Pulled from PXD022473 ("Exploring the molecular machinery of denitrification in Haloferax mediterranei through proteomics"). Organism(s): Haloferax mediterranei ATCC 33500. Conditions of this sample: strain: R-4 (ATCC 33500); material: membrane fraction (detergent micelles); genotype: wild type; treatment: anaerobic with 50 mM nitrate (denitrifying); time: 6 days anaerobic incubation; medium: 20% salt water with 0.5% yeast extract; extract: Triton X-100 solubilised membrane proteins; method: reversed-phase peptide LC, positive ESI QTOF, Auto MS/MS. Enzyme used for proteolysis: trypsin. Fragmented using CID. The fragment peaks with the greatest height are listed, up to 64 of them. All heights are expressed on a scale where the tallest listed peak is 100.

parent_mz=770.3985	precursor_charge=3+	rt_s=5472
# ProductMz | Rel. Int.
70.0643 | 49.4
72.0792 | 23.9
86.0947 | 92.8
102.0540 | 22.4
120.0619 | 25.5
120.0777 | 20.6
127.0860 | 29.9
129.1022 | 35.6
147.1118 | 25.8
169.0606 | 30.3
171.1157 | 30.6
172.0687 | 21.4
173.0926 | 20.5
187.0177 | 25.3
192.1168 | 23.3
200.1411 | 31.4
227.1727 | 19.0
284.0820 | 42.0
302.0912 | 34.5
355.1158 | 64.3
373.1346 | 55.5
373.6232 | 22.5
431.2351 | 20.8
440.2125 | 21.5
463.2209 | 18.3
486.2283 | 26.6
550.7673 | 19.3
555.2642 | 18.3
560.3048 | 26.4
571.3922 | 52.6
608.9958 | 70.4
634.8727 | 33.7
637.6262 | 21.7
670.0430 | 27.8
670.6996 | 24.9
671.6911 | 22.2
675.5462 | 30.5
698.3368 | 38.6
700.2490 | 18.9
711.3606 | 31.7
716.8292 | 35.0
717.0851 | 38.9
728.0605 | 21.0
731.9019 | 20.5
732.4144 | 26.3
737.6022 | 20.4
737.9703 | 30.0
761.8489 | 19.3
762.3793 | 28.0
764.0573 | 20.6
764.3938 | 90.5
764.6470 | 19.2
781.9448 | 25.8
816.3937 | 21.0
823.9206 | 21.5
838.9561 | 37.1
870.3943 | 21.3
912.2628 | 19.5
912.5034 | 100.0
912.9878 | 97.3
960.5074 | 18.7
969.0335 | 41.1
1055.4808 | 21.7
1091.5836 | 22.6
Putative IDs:
  EGDALFDVGHELRPSDLGLLR - 90%
Modifications: none; Molecular formula: C101H161N29O33; Calculated monoisotopic mass: 2308.1812 Da; Error: -3.2 ppm; Intensity explained: 33%; Backbone bonds with an ion: 6 of 20; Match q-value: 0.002; Protein: Molybdenum cofactor biosynthesis protein MoaA (moeA2, I3R6Z1); Position in protein: 148-168; Observed mass: 2308.174 Da; Order not shown by the fragments: E1-A4, D7-V8, G9-H10, E11-D16, L17-R21
Peak identities:
* 70.06 = immonium P
* 72.08 = immonium V
* 86.09 = immonium L/I
* 102.05 = a1
* 169.06 = b2-H2O
* 373.13 = b4
* 486.23 = b5
* 571.39 = y5
* 634.87 = y11++
* 731.90 = y13++
* 764.39 = parent-H2O+++
* 838.96 = y15++
* 912.50 = y16++
* 960.51 = y17-NH3++
* 969.03 = y17++